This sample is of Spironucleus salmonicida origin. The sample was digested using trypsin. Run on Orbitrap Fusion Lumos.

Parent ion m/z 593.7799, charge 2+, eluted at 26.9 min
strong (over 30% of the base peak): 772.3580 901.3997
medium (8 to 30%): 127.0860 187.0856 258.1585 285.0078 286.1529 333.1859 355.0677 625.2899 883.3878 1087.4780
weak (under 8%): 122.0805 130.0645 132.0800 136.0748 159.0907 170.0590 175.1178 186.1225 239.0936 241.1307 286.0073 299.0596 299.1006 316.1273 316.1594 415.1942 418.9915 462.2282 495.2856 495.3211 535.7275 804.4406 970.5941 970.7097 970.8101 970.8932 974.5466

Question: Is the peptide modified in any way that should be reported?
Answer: No reportable modification.

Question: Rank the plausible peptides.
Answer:
1. VWEFYEGTR (very strong)

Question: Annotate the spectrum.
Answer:
m/z 175.12: y1
m/z 333.19: y3
m/z 462.23: y4
m/z 625.29: y5
m/z 772.36: y6
m/z 901.40: y7
m/z 1087.48: y8
m/z 286.15: b2
m/z 415.19: b3
m/z 316.16: y3-NH3
m/z 883.39: y7-H2O
m/z 535.73: y8-NH3²⁺
m/z 258.16: a2
m/z 316.13: int(WE)
m/z 136.07: imm(Y)
m/z 159.09: imm(W)

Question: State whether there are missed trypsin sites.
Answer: No site was missed.

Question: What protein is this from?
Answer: Alcohol dehydrogenase (SS50377_11392, V6LUY4), residues 123 to 131.

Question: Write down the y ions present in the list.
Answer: y1, y3, y4, y5, y6, y7 and y8.